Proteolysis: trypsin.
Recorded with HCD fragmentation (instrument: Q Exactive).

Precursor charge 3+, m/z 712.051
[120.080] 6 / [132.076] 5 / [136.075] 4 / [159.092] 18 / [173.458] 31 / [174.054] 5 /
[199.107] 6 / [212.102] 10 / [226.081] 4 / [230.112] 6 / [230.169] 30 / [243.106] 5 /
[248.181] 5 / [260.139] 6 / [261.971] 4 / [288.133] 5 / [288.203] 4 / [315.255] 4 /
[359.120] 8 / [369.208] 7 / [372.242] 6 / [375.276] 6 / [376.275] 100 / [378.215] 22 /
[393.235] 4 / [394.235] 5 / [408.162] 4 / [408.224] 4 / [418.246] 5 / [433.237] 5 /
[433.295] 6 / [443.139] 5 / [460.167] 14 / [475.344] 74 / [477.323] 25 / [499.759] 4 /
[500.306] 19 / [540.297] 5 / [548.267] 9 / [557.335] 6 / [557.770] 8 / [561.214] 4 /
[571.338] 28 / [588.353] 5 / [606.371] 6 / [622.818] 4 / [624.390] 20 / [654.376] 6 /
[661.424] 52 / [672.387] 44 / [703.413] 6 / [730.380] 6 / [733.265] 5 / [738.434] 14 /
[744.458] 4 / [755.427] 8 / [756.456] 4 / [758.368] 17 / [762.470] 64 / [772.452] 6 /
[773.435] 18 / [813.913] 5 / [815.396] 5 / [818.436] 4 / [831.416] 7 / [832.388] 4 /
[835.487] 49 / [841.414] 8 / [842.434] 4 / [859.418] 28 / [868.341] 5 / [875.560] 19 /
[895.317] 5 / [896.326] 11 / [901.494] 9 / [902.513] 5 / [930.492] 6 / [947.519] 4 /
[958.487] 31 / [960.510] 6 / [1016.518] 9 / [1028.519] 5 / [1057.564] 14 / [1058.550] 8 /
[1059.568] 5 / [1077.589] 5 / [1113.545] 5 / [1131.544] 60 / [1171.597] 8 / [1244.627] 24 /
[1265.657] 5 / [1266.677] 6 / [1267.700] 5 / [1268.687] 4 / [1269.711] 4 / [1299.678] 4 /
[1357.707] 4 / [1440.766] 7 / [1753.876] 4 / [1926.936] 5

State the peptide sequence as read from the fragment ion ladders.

For the precursor at m/z 712.051 in charge state 3+, the neutral mass is 2133.131 Da.

Starting from water plus a proton (19.018), the y series reads from the C-terminus:
y1 376.275: +357.257 = K(+229.16)
y2 477.323: +101.048 = T
y3 624.390: +147.067 = F
y4 738.434: +114.044 = N
y5 835.487: +97.053 = P
y7 1077.589: +242.102 = a gap that may be N + Q (this step gives no order)
Whole peptide (MH+) minus the last y ion: 1056.55 = residues left unassigned

b ions in order from the N-terminus, measured from a proton (1.007):
b1 393.235: +392.228 = Y with the terminal +229.16
b2 540.297: +147.062 = F
b 758.368: +218.071 = a gap that may be A + M(+15.99), or M + S (this step gives no order)
b 859.418: +101.050 = T
b 958.487: +99.069 = V
b 1057.564: +99.077 = V
b 1171.597: +114.033 = N

Across the two ladders, b 1171.597 to the complement of y 835.487: 128.06 = Q

The steps fix [TMT6plex]-YF<218.071>TVVNQPNFTK[TMT6plex], where a mass stands for residues that they leave open.

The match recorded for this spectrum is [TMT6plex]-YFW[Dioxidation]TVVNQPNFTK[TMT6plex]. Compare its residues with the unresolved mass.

W[Dioxidation] weighs 218.069, for the gap of 218.071.
Peptide mass: 2133.130 Da (calculated).

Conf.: high
Assignments: {"y1": 376.275, "y2": 477.323, "y3": 624.390, "y4": 738.434, "y5": 835.487, "y5++": 418.246, "y7": 1077.589, "b1": 393.235, "b2": 540.297, "b3": 758.368, "b4": 859.418, "b5": 958.487, "b6": 1057.564, "b7": 1171.597, "y7-H2O": 1059.568, "b4-H2O": 841.414, "a3": 730.380, "a5": 930.492, "imm F": 120.080, "imm Y": 136.075, "imm W": 159.092, "whole tag": 230.169}